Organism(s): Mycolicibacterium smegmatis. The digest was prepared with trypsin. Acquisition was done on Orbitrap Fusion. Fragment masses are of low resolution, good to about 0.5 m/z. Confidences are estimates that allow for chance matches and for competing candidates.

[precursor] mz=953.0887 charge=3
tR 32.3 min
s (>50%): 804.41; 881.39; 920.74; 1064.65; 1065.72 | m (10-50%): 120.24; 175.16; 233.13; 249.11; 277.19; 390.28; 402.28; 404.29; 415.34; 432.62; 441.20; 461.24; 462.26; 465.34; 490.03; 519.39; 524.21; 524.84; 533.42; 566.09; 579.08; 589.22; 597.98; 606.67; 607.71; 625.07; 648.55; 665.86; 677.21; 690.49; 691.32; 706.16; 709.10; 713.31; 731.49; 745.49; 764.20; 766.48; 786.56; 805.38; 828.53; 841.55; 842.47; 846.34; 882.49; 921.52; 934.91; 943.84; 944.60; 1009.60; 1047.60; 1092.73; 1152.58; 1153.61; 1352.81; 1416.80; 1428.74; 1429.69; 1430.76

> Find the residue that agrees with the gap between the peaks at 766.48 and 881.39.
They sit 114.91 apart, and that matches aspartate (D) (residue mass 115.03).

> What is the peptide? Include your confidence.
RGHNEGDDPSM[Oxidation]TQPYM[Oxidation]YDVIDTKR [0.99]

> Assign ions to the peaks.
175.16,y1
233.13,b4 2+
404.29,y3
441.20,b8 2+
465.34,b4
490.03,b9 2+
519.39,y4
533.42,b10 2+
579.08,y9 2+
648.55,b12-H2O 2+
709.10,y11 2+
731.49,y6
766.48,b7
828.53,y7-H2O
846.34,y7
881.39,b8
882.49,b8 13C
1009.60,y8
1047.60,b10-H2O
1416.80,y11

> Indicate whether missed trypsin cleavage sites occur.
2 missed: after R1 and K23.